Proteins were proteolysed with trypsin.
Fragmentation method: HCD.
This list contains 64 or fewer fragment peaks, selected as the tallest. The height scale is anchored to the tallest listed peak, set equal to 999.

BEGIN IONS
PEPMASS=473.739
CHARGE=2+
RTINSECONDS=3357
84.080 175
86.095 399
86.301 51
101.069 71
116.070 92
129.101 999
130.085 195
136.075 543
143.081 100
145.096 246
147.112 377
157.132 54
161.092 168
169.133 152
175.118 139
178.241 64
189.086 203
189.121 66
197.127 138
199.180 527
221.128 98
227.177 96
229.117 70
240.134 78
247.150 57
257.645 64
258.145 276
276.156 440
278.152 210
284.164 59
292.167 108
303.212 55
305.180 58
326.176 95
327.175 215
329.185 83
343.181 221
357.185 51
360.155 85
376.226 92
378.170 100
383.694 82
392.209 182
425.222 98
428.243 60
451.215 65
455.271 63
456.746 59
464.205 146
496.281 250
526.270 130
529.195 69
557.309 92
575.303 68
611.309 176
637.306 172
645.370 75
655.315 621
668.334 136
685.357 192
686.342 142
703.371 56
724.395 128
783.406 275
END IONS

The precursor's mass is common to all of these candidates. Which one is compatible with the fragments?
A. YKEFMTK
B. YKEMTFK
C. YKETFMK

It's C: YKETFMK. Matched b and y ions: 6 for A, 6 for B and 8 for C.

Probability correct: 99%
What each peak is: y1 at 147.112 | y2 at 278.152 | y3 at 425.222 | y4 at 526.270 | y5 at 655.315 | y6 at 783.406 | y6^2+ at 392.209 | b2 at 292.167 | y1-H2O at 129.101 | y1-NH3 at 130.085 | y5-H2O at 637.306 | y6-NH3^2+ at 383.694 | imm. K-NH3 at 84.080 | imm. Y at 136.075